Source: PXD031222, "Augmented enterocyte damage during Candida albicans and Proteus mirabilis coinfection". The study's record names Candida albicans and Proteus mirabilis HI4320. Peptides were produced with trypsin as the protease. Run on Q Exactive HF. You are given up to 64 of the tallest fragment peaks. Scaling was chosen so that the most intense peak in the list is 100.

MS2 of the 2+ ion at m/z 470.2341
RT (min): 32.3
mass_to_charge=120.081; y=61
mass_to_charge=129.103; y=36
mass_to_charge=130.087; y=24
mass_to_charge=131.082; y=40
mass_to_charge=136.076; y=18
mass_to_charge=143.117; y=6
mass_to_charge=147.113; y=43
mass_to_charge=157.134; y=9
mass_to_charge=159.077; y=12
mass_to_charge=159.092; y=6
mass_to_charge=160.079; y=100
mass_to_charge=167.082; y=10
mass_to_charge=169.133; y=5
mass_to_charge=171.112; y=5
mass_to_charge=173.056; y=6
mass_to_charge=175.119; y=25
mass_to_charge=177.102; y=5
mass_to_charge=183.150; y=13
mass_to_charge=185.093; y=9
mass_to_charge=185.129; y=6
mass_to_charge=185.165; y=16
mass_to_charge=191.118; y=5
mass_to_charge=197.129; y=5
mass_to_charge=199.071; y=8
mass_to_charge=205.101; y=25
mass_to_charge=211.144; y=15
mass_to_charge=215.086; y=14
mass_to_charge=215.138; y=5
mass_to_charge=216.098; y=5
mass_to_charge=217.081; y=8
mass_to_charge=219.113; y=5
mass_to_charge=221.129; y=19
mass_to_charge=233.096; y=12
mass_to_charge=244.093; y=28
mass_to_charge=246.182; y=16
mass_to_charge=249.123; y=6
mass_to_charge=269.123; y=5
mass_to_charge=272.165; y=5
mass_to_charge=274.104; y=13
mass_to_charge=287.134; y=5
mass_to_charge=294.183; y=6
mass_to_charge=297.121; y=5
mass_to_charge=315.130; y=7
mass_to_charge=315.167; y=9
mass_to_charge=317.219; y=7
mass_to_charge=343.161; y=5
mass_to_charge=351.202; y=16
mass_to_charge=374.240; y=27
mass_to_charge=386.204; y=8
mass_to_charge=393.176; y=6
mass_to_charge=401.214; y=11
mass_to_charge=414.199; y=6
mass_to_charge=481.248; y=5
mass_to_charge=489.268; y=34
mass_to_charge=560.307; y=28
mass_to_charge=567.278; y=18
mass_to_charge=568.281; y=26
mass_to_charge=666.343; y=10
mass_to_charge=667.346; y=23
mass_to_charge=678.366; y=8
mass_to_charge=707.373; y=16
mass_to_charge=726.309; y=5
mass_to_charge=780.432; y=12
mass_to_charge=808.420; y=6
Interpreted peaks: 147.113 (y1 +K) | 246.182 (y2 +V) | 317.219 (y3 +A) | 374.240 (y4 +G) | 489.268 (y5 +N(+0.98)) | 560.307 (y6 +A) | 707.373 (y7 +F) | 808.420 (y8 +T) | 233.096 (b2 +MT) | 129.103 (y1-H2O) | 130.087 (y1-NH3) | 215.086 (b2-H2O) | 205.101 (a2) | 244.093 (internal-AN(+0.98)G) | 315.130 (internal-AN(+0.98)GA) | 343.161 (internal-N(+0.98)GAV) | 120.081 (imm(F))
Shortlist:
- MTFAN(+0.98)GAVK (prob. 0.99)
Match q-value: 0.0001
Observed mass: 938.454 Da
Order taken from the database: none